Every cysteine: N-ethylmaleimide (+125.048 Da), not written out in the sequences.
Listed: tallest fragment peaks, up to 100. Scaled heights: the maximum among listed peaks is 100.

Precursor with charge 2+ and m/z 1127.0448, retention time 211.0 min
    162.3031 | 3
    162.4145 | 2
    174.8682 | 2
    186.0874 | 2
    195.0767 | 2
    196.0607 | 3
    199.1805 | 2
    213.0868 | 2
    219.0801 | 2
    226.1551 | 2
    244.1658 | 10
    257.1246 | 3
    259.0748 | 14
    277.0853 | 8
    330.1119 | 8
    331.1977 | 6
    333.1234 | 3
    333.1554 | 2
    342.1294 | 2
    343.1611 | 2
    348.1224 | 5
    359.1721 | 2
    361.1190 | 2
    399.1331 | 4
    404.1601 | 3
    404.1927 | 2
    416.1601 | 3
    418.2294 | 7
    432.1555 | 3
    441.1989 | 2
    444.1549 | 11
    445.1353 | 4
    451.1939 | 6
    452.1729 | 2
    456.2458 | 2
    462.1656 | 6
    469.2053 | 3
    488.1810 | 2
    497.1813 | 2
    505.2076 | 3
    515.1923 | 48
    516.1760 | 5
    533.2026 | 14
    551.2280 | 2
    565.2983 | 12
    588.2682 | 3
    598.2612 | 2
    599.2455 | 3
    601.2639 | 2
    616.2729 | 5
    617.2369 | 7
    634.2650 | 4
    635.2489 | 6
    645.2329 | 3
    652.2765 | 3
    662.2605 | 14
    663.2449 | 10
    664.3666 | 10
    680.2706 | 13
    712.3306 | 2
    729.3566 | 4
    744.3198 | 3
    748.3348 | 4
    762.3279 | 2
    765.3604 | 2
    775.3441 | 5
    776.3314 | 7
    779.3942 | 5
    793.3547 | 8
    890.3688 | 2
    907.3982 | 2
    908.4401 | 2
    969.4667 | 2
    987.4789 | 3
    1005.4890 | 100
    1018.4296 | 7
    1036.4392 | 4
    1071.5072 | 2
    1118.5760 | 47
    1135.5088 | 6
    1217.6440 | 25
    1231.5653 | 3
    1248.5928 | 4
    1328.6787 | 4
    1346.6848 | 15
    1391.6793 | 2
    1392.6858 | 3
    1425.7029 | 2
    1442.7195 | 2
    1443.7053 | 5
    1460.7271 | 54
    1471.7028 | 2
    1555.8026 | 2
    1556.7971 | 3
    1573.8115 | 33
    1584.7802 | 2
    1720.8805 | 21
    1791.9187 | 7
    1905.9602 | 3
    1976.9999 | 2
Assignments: [(244.1658, "y2"), (331.1977, "y3"), (418.2294, "y4"), (565.2983, "y5"), (664.3666, "y6"), (779.3942, "y7"), (908.4401, "y8"), (1005.4890, "y9"), (1118.5760, "y10"), (1217.6440, "y11"), (1346.6848, "y12"), (1460.7271, "y13"), (1573.8115, "y14"), (1720.8805, "y15"), (1791.9187, "y16"), (1905.9602, "y17"), (1976.9999, "y18"), (277.0853, "b2"), (348.1224, "b3"), (462.1656, "b4"), (533.2026, "b5"), (680.2706, "b6"), (793.3547, "b7"), (907.3982, "b8"), (1036.4392, "b9"), (1135.5088, "b10"), (1248.5928, "b11"), (226.1551, "y2-H2O"), (987.4789, "y9-H2O"), (1328.6787, "y12-H2O"), (1442.7195, "y13-H2O"), (1443.7053, "y13-NH3"), (1555.8026, "y14-H2O"), (1556.7971, "y14-NH3"), (213.0868, "b2-CH4SO"), (259.0748, "b2-H2O"), (330.1119, "b3-H2O"), (444.1549, "b4-H2O"), (445.1353, "b4-NH3"), (469.2053, "b5-CH4SO"), (515.1923, "b5-H2O"), (516.1760, "b5-NH3"), (616.2729, "b6-CH4SO"), (662.2605, "b6-H2O"), (663.2449, "b6-NH3"), (729.3566, "b7-CH4SO"), (775.3441, "b7-H2O"), (776.3314, "b7-NH3"), (890.3688, "b8-NH3"), (1018.4296, "b9-H2O"), (1071.5072, "b10-CH4SO"), (1231.5653, "b11-NH3"), (505.2076, "a5"), (652.2765, "a6"), (765.3604, "a7"), (186.0874, "AN internal"), (219.0801, "M(+15.99)A internal"), (257.1246, "ANA internal"), (333.1234, "M(+15.99)AN internal"), (333.1554, "NAF internal"), (342.1294, "PED internal"), (343.1611, "NEV internal"), (404.1601, "M(+15.99)ANA internal"), (404.1927, "ANAF internal"), (441.1989, "PEDV internal"), (456.2458, "INEV internal"), (588.2682, "PEDVF internal")]
Sequence: EM(+15.99)ANAFINEVLPEDVFSSPK, probability 0.99
Modified residues: oxidation on M2
Elemental formula: C100H153N23O34S
Calculated mass: 2252.0671 Da
Error: +3.5 ppm
Intensity explained: 88%
Bond coverage: 17 of 19
From protein: Splicing factor 3B subunit 3 (Sf3b3, Q9W0M7)
Protein positions: 846-865
Protein's organism: Drosophila melanogaster

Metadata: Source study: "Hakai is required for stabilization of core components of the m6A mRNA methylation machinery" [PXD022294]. Species sampled: Drosophila melanogaster. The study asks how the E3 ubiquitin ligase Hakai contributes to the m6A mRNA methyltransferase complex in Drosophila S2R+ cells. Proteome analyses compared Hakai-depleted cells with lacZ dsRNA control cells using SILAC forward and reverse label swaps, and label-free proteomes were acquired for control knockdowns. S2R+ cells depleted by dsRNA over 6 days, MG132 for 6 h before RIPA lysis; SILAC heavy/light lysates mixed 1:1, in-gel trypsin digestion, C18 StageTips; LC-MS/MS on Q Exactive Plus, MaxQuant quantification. Experimental condition: strain: S2R+; material: cells; genotype: control knockdown (lacZ dsRNA). Peptides were produced with trypsin as the protease. The spectra come from Q Exactive Plus, and fragmentation was by HCD.